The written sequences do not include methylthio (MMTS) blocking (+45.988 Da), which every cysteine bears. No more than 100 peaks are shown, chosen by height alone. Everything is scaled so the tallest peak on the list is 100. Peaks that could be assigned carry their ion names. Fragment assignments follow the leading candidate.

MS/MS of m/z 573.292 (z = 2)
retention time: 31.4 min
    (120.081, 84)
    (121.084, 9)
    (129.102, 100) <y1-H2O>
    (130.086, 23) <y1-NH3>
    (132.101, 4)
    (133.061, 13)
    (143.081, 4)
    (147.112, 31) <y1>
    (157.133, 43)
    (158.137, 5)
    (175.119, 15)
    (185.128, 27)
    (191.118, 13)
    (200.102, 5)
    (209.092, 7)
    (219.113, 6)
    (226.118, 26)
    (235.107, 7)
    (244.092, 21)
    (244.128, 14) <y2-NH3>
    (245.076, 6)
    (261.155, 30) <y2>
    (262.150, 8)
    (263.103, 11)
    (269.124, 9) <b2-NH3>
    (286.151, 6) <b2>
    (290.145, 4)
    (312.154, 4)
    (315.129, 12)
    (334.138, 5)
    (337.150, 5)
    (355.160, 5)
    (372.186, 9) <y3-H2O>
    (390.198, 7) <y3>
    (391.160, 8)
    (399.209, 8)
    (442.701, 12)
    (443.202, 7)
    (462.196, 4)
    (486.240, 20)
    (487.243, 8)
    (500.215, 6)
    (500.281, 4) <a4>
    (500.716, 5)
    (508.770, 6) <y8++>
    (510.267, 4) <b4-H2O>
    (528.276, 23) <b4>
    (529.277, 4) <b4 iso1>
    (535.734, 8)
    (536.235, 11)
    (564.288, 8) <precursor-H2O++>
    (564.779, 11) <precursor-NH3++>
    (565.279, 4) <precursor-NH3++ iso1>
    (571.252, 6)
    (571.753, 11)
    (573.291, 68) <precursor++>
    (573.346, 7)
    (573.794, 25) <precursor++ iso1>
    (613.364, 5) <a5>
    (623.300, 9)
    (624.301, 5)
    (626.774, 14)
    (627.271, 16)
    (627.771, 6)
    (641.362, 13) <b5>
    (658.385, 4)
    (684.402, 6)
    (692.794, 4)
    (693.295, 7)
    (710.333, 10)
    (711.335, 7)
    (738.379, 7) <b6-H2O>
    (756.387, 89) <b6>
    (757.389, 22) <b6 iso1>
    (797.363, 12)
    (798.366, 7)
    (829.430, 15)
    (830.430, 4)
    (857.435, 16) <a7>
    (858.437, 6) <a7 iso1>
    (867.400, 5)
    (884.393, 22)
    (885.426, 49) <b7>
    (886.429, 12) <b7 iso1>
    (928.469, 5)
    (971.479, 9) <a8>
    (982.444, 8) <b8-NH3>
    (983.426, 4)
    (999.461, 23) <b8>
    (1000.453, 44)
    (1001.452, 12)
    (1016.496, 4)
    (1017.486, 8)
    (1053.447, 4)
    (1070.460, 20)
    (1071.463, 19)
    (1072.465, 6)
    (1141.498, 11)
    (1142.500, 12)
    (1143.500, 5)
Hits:
* ERIELDENK | very high, 99%
Mods: none; Elemental formula: C47H80N14O19; Protein match: U3 small nucleolar ribonucleoprotein protein MPP10 (MARPO_0077s0037, A0A2R6WLH2); Location: 414-422; Organism: Marchantia polymorpha; Order not fixed by the main ion series: I3-E4

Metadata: The sample was taken from Marchantia polymorpha. Proteins were subjected to digestion with trypsin. Instrument and fragmentation method: Orbitrap Exploris 480, HCD.